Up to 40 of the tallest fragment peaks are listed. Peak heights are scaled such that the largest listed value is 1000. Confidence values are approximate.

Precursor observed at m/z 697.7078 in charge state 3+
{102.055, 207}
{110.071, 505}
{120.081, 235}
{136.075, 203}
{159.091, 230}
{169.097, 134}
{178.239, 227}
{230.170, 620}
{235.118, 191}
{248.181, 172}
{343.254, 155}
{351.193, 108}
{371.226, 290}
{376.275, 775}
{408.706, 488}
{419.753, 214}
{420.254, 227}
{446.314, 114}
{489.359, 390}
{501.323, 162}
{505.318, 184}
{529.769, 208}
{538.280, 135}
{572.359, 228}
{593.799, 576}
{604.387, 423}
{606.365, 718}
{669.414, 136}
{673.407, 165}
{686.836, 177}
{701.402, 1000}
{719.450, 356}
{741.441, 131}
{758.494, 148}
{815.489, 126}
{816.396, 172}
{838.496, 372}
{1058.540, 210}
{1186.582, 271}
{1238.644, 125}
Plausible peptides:
#1 [TMT6plex]-READDLEQWITEK[TMT6plex], secure, 99%
Calculated mass: 2090.1050 Da; Mass error: -1.6 ppm; Matched intensity: 46%; Cleavages seen: 8 of 12; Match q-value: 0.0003
Identified fragments:
376.275 y1
505.318 y2
606.365 y3
719.450 y4
351.193 b4^2+
816.396 b5
408.706 b5^2+
1058.540 b7
529.769 b7^2+
1186.582 b8
593.799 b8^2+
686.836 b9^2+
102.055 immonium E
159.091 immonium W
230.170 whole tag

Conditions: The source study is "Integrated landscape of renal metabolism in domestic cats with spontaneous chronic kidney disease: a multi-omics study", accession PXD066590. This sample is of Felis catus origin. Sample conditions: material: kidney cortex. The enzyme used for digestion was trypsin. Instrument | Orbitrap Fusion Lumos.